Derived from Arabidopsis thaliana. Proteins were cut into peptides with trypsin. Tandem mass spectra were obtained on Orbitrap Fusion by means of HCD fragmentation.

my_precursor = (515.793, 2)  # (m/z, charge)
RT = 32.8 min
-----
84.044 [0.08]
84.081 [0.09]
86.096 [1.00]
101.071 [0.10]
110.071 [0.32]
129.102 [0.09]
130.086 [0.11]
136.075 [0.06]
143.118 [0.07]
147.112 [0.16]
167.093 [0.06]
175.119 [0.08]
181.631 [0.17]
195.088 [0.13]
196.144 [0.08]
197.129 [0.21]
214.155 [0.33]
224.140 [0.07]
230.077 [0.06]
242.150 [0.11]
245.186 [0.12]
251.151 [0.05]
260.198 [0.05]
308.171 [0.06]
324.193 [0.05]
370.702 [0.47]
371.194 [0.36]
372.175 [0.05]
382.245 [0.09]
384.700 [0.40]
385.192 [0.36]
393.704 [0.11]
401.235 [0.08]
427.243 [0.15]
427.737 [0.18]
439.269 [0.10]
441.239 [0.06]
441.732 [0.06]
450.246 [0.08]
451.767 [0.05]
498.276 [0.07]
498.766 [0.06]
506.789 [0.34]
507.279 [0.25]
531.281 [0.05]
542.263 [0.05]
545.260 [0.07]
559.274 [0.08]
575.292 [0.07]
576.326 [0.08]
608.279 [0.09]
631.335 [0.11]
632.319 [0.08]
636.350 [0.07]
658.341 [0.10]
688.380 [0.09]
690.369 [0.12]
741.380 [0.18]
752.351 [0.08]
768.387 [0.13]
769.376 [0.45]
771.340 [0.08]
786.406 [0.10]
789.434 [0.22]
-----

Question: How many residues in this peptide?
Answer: Peptide length = 9 residues.

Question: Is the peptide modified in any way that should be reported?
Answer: Modifications to report: none.

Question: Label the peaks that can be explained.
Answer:
  245.186 y2
  382.245 y3
  439.269 y4
  576.326 y5
  690.369 y6
  789.434 y7
  451.767 y8 2+
  242.150 b2
  786.406 b7
  393.704 b7 2+
  450.246 b8 2+
  224.140 b2-H2O
  324.193 b3-NH3
  575.292 b5-NH3
  631.335 b6-H2O
  632.319 b6-NH3
  768.387 b7-H2O
  769.376 b7-NH3
  384.700 b7-H2O 2+
  385.192 b7-NH3 2+
  441.239 b8-H2O 2+
  441.732 b8-NH3 2+
  101.071 a1
  214.155 a2
  506.789 parent-H2O 2+
  507.279 parent-NH3 2+
  167.093 int HG-CO
  195.088 int HG
  251.151 int HI
  308.171 int GHI
  84.044 imm Q-NH3
  86.096 imm L/I
  110.071 imm H

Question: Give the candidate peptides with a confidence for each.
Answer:
  QLVNHGHIL 0.99

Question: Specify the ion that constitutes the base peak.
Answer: That's imm L/I at m/z 86.096, in other words the immonium ion of leucine or isoleucine.

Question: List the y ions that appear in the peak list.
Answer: y2, y3, y4, y5, y6, y7 and y8.